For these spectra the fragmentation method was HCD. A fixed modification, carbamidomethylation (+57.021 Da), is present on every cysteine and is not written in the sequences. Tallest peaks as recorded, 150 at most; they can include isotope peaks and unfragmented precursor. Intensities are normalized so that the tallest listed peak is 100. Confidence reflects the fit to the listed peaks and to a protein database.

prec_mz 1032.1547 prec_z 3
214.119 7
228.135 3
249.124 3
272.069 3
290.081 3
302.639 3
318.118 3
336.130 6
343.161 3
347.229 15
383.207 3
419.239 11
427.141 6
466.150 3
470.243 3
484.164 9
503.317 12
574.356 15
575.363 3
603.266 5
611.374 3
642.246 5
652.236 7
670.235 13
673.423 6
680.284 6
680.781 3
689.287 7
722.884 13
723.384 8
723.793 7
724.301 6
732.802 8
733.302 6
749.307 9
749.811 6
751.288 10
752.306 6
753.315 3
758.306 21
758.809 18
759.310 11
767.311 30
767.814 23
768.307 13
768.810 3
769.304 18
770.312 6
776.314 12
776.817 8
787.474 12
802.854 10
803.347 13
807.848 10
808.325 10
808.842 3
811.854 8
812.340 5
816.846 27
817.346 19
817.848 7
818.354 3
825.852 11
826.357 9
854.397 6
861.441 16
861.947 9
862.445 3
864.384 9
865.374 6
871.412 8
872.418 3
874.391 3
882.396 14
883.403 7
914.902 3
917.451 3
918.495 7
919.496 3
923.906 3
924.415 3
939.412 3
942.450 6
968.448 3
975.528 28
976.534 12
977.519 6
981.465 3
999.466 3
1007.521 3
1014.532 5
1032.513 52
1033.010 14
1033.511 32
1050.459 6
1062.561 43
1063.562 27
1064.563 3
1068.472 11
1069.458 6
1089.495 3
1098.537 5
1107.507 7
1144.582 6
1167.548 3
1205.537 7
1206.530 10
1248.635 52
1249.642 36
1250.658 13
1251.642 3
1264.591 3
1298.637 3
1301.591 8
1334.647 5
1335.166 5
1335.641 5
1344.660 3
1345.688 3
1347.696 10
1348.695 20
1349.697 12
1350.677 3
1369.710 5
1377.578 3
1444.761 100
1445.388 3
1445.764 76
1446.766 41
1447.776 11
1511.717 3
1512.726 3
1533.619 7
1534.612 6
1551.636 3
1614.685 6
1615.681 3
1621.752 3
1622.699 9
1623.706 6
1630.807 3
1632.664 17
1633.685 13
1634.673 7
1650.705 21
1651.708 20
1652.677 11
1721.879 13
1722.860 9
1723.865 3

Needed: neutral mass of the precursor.
Result 3093.442 Da; calc: (m/z − 1.00728) × 3.

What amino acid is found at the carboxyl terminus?
The residue is lysine (K).

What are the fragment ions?
214.119 → internal NV
228.135 → internal VAG
272.069 → b2-H2O
290.081 → b2
347.229 → y3
383.207 → internal PVW
427.141 → b3
466.150 → b4-H2O
470.243 → internal PVWS
484.164 → b4
503.317 → y5
574.356 → y6
575.363 → y6 isotope
603.266 → b10 2+
642.246 → a5
652.236 → b5-H2O
670.235 → b5
673.423 → y7
680.284 → b12-H2O 2+
680.781 → b12-H2O 2+ isotope
689.287 → b12 2+
722.884 → y14 2+
723.384 → y14 2+ isotope
723.793 → b13-H2O 2+
732.802 → b13 2+
733.302 → b13 2+ isotope
751.288 → b6-H2O
767.311 → b14-H2O 2+
767.814 → b14-H2O 2+ isotope
769.304 → b6
770.312 → b6 isotope
776.314 → b14 2+
776.817 → b14 2+ isotope
787.474 → y8
816.846 → b15-H2O 2+
817.346 → b15-H2O 2+ isotope
817.848 → b15-H2O 2+ 2nd isotope
818.354 → b15-H2O 2+ 3rd isotope
825.852 → b15 2+
826.357 → b15 2+ isotope
854.397 → a7
864.384 → b7-H2O
865.374 → b16-H2O 2+
874.391 → b16 2+
882.396 → b7
883.403 → b7 isotope
914.902 → b17-H2O 2+
918.495 → y9
919.496 → y9 isotope
923.906 → b17 2+
924.415 → b17 2+ isotope
939.412 → b8
975.528 → y10
976.534 → y10 isotope
1050.459 → b9-H2O
1062.561 → y11
1063.562 → y11 isotope
1064.563 → y11 2nd isotope
1068.472 → b9
1098.537 → y22-NH3 2+
1205.537 → b10
1248.635 → y12
1249.642 → y12 isotope
1334.647 → y26 2+
1347.696 → y13
1377.578 → b12
1444.761 → y14
1445.764 → y14 isotope
1446.766 → y14 2nd isotope
1447.776 → y14 3rd isotope
1533.619 → b14-H2O
1534.612 → b14-H2O isotope
1551.636 → b14
1622.699 → a15
1623.706 → a15 isotope
1632.664 → b15-H2O
1650.705 → b15
1651.708 → b15 isotope

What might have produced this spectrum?
(ac)-SCHGWVLGEHGDSSVPVWSGMNVAGVSLK (confidence 99%)